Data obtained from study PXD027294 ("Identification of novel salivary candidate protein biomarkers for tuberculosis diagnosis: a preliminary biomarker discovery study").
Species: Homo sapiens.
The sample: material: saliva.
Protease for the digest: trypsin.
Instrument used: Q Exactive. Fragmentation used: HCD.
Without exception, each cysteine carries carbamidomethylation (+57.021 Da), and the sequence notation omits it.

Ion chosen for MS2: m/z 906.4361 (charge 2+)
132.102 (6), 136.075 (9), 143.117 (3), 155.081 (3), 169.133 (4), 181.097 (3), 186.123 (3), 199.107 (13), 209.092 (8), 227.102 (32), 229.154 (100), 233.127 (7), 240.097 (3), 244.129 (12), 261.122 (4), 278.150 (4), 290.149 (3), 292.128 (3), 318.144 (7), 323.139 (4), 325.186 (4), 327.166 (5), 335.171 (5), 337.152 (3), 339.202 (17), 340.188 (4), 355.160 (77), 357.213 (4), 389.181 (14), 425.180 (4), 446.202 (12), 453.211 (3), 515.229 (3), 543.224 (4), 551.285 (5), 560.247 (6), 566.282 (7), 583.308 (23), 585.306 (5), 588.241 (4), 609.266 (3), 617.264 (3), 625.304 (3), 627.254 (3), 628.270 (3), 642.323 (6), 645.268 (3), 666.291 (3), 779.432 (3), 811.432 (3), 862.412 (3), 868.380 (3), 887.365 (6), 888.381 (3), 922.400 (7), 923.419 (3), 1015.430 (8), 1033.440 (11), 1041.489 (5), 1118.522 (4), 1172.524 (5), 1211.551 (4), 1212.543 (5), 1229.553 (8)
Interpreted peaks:
y1 +L: 132.102
y2 +P: 229.154
y3 +Q: 357.213
y5 +PE: 583.308
y7 +PV: 779.432
b4: 425.180
b5 +Y: 588.241
b6 +G: 645.268
b9 +PYQ: 1033.440
b11 +PV: 1229.553
y3-H2O: 339.202
y3-NH3: 340.188
y5-NH3: 566.282
b6-H2O: 627.254
b8-H2O: 887.365
b9-H2O: 1015.430
b11-H2O: 1211.551
b11-NH3: 1212.543
a5: 560.247
YGP internal: 318.144
QPV internal: 325.186
PEQ-H2O internal: 337.152
PEQ internal: 355.160
PYQ internal: 389.181
GPYQ internal: 446.202
PVPEQ internal: 551.285
PYQPV internal: 585.306
imm. Y: 136.075
Top hit: FGYGYGPYQPVPEQPL, 99%
Mods: none | Monoisotopic mass: 1810.8566 Da | Precursor mass error: +0.6 ppm | Share of listed intensity explained: 66% | Bond coverage: 8 of 15 | Taxon: Homo sapiens